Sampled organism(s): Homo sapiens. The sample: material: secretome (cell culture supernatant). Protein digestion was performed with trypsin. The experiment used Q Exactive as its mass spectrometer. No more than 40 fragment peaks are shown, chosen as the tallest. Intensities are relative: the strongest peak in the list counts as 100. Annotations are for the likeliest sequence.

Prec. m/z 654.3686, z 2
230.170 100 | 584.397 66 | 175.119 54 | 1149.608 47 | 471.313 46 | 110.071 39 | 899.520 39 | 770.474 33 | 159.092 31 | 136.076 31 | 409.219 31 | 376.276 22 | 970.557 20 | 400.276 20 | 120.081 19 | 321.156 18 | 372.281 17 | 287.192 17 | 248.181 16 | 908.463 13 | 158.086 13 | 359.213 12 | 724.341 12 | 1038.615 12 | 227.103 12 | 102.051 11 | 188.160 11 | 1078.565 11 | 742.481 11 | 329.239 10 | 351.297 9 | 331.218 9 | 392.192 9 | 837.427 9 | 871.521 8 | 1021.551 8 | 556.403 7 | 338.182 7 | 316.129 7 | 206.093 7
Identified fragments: 136.076 Imm-Y, 159.092 Imm-W, 175.119 y1, 230.170 tag ion, 287.192 b1, 316.129 internal WE, 321.156 y2-NH3, 338.182 y2, 372.281 a2, 392.192 y3-NH3, 400.276 b2, 409.219 y3, 471.313 b3, 556.403 a4, 584.397 b4, 724.341 y5, 742.481 a5, 770.474 b5, 837.427 y6, 871.521 a6, 899.520 b6, 908.463 y7, 970.557 b7, 1021.551 y8
Rank 1: [TMT6plex]-GLALWEAYR
Match probability: 99%
Modifications: a TMT 6/10/11-plex tag on the N-terminus | Formula: C59[13C]4H95N14[15N]O15 | Mass error: -0.8 ppm | Matched intensity: 70% | Cleavages seen: 8 of 8 | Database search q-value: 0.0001 | From protein: Spliceosome associated factor 3, U4/U6 recycling protein (SART3, Q15020) | Species: Homo sapiens | Neutral mass: 1306.723 Da | Stretches of unproven order: none